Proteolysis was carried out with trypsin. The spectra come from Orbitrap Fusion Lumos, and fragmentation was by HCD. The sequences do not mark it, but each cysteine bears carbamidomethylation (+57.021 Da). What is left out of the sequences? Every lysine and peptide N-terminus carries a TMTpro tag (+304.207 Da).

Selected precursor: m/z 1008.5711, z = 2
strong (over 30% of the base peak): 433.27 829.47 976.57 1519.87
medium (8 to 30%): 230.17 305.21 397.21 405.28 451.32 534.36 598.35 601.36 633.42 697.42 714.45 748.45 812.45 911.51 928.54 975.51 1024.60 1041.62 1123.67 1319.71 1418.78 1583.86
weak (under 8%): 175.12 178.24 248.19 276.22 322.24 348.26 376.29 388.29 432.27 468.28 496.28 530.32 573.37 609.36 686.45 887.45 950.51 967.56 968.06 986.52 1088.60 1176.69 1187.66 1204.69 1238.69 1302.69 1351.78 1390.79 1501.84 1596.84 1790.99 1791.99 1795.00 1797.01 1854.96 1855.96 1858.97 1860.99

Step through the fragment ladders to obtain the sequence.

The 2+ precursor at m/z 1008.5711 corresponds to a neutral mass of 2015.128 Da.

From a start of water plus a proton (19.018), the y ions read from the C-terminal end:
y1 451.32: +432.30 = K(+304.21)
y2 598.35: +147.03 = M(+15.99)
y3 697.42: +99.07 = V
y4 812.45: +115.03 = D
y5 975.51: +163.06 = Y
y6 1088.60: +113.09 = L/I
y7 1187.66: +99.06 = V
y8 1302.69: +115.03 = D
y? 1583.86: +281.17 = a gap, left open
Subtract the last y ion from the whole peptide (MH+): 432.27 = Q with the terminal +304.21

The b series is read from the N-terminus and starts from a proton (1.007):
b1 433.27: +432.26 = Q with the terminal +304.21
b2 530.32: +97.05 = P
b3 601.36: +71.04 = A
b4 714.45: +113.09 = L/I
b5 829.47: +115.02 = D
b6 928.54: +99.07 = V
b7 1041.62: +113.08 = L/I
b8 1204.69: +163.07 = Y
b9 1319.71: +115.02 = D
b10 1418.78: +99.07 = V
From the last b ion to the whole peptide (MH+ - H2O): 579.34 = a gap consistent with K(+304.21) + M(+15.99)

For the matched peptide, QPALDVLYDVM(ox)K, the calculated mass is 2015.126 Da. The masses do not tell L from I, so that choice is not read from the ladders.

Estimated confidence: high, 99%
Explained peaks: cleaved tag at 305.21, PALD internal at 397.21, a1 at 405.28, b1 at 433.27, y1 at 451.32, PALDV internal at 496.28, b2 at 530.32, y2-CH4SO at 534.36, a3 at 573.37, y2 at 598.35, b3 at 601.36, PALDVL internal at 609.36, y3-CH4SO at 633.42, a4 at 686.45, y3 at 697.42, b4 at 714.45, y4-CH4SO at 748.45, y4 at 812.45, b5 at 829.47, b6-NH3 at 911.51, b6 at 928.54, y5 at 975.51, p-CH4SO++ at 976.57, b7-NH3 at 1024.60, b7 at 1041.62, y6 at 1088.60, y7-CH4SO at 1123.67, a8 at 1176.69, y7 at 1187.66, b8 at 1204.69, y8-CH4SO at 1238.69, y8 at 1302.69, b9 at 1319.71, y9-CH4SO at 1351.78, a10 at 1390.79, b10 at 1418.78, y11-CH4SO at 1519.87, y11 at 1583.86